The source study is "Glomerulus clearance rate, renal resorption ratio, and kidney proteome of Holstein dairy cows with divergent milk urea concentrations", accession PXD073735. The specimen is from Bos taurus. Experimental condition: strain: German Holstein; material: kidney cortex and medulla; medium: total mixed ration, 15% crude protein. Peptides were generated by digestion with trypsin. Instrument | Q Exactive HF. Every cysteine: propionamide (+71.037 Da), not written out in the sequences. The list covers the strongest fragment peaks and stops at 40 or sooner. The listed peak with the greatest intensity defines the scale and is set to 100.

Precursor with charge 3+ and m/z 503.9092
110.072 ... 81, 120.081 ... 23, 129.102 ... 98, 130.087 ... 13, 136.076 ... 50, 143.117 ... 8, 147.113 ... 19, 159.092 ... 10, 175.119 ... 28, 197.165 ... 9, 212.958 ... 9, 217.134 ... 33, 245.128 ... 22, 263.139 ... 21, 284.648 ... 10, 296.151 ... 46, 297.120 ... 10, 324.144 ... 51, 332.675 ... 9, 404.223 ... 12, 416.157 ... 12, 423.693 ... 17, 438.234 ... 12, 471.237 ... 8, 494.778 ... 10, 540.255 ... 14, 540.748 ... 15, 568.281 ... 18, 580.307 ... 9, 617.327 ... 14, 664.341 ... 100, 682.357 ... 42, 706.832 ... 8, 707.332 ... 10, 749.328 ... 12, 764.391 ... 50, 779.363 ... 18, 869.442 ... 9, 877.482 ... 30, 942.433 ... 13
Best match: PFSVHYDPYTQR
Confidence: near certain
Modified residues: none
Precursor mass error: +0.6 ppm
Cleavages seen: 8 of 11
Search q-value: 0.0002
Protein match: Phenylalanine-4-hydroxylase (PAH, Q2KIH7)
Neutral mass: 1508.706 Da
Peaks accounted for:
- 110.07: immonium H
- 120.08: immonium F
- 136.08: immonium Y
- 175.12: y1
- 217.13: a2
- 245.13: b2
- 284.65: b5++
- 332.68: y5++
- 404.22: y3
- 416.16: internal HYD
- 423.69: b7++
- 471.24: internal FSVH
- 540.26: y8++
- 664.34: y5
- 706.83: y11++
- 707.33: y11++ M+1
- 779.36: y6
- 942.43: y7